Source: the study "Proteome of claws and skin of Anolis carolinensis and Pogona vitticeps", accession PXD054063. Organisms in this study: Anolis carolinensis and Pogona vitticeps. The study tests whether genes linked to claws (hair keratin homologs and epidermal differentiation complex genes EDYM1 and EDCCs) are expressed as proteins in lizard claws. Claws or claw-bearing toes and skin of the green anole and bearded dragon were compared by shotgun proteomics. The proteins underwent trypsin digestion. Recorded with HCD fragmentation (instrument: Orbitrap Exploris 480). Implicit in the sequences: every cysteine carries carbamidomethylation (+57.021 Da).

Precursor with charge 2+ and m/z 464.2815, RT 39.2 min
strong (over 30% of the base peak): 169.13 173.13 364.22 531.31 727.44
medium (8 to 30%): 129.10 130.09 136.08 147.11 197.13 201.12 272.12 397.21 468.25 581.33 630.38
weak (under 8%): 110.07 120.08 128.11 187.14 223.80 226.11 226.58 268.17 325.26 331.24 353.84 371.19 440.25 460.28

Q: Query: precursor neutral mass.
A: Take the m/z, subtract 1.00728, multiply what remains by 2, and you get 926.548 Da.

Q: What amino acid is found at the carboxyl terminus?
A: K = lysine.

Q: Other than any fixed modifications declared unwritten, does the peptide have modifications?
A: No reportable modification.

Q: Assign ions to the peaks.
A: y1 +K = 147.11, y3 +AI = 331.24, y4 +E = 460.28, y5 +A = 531.31, y6 +V = 630.38, y7 +P = 727.44, y7++ = 364.22, b2 +TV = 201.12, y1-H2O = 129.10, y1-NH3 = 130.09, a2 = 173.13, internal-VP-CO = 169.13, internal-VP = 197.13, internal-PVA = 268.17, internal-AEA = 272.12, internal-VAEA = 371.19, internal-PVAE = 397.21, internal-PVAEA = 468.25, internal-PVAEAI = 581.33

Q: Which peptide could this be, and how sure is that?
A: TVPVAEAIK
How sure: confident, 99%
Competing matches: none in contention